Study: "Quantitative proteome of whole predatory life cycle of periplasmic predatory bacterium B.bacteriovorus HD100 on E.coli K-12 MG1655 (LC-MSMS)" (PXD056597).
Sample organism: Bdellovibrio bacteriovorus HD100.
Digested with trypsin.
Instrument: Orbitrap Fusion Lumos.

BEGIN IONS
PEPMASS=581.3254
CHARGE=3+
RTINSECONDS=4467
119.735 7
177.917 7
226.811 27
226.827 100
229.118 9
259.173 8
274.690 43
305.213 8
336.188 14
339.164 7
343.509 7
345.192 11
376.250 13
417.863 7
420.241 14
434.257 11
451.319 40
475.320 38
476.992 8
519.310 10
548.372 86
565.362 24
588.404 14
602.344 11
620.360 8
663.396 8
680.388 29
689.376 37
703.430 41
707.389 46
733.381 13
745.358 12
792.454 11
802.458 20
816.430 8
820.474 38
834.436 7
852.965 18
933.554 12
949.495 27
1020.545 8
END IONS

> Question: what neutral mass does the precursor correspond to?
1740.954 Da = 3 × (m/z − 1.00728).

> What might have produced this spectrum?
#1 (tmtpro)-AVLDMDLDGGK(tmtpro) [0.99]

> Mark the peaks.
451.319 is y1, 565.362 is y3, 680.388 is y4, 376.250 is b1, 475.320 is b2, 588.404 is b3, 703.430 is b4, 949.495 is b6, 305.213 is whole tag

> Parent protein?
Twitching motility protein PilT (B9G79_11290, A0A1Z3N9F6), residues 93 to 103 (other genes whose proteins hold it: 1).

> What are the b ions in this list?
b1, b2, b3, b4 and b6.

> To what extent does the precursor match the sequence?
Expected m/z 581.3265; deviation -1.9 ppm.

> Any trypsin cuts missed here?
Missed cleavages: none.